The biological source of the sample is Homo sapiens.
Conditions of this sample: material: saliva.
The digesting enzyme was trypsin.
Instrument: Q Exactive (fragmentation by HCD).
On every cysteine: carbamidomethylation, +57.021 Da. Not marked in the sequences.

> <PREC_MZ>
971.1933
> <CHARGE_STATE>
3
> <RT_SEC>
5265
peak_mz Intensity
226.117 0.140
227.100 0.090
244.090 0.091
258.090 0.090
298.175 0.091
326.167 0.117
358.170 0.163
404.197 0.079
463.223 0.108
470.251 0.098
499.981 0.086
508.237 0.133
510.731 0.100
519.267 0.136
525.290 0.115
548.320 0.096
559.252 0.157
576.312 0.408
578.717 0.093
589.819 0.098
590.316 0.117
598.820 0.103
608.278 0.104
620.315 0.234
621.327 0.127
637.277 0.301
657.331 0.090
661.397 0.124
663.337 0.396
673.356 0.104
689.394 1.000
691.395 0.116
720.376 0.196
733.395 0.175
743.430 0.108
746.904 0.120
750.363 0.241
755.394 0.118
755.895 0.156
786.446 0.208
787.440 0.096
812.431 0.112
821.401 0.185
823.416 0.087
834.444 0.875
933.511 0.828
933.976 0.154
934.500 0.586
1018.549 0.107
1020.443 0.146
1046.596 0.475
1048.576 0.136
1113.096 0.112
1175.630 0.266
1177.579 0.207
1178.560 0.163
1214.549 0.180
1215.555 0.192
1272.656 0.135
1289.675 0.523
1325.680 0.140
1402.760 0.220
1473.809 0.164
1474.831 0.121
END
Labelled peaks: 519.27 y4+ | 620.32 y5+ | 733.40 y6+ | 834.44 y7+ | 933.51 y8+ | 1046.60 y9+ | 1175.63 y10+ | 1289.68 y11+ | 1402.76 y12+ | 1473.81 y13+ | 227.10 b2+ | 326.17 b3+ | 463.22 b4+ | 576.31 b5+ | 689.39 b6+ | 786.45 b7+ | 598.82 b11++ | 1325.68 b12+ | 663.34 b12++ | 755.39 b14++ | 1272.66 y11-NH3+ | 525.29 b10-H2O++ | 298.18 a3+ | 661.40 a6+ | 244.09 internal-NE | 508.24 internal-PPPSE | 637.28 internal-PPPSEE | 755.90 b14++ M+1
Ranking:
- PEVHLLPPPSEELALNELVTLTCLAR: almost certain
Calculated monoisotopic mass: 2910.5525 Da | Error: +1.9 ppm | Backbone bonds with an ion: 18 of 25 | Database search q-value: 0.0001 | Order not fixed by the main ion series: P1-E2, P8-E11, C23-R26